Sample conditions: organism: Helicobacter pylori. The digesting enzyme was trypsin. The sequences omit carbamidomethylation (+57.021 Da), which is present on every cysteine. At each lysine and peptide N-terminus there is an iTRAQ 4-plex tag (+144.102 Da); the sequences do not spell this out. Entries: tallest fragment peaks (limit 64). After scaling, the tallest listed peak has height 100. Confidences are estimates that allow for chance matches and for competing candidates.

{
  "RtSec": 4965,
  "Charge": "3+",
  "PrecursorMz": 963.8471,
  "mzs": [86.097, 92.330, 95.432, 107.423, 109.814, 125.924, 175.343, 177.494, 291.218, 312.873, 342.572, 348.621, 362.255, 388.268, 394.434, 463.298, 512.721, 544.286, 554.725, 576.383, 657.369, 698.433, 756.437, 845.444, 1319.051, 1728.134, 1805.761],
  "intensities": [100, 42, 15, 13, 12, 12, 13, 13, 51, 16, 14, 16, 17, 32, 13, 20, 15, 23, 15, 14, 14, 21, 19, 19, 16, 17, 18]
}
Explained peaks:
- 291.218: y1
- 362.255: y2
- 463.298: y3
- 576.383: y4
- 544.286: b4
- 657.369: b5
- 756.437: b6
- 86.097: immonium L/I
Proposed sequence: VNGELVDACDLIENDAQLSIITAK
Estimated confidence: 90%
Runners-up: nothing close
Molecular formula: C118[13C]6H209N31[15N]2O43S; Theoretical neutral mass: 2888.5045 Da; Error: +5.2 ppm; Bond coverage: 7 of 23; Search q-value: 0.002; Measured neutral mass: 2888.519 Da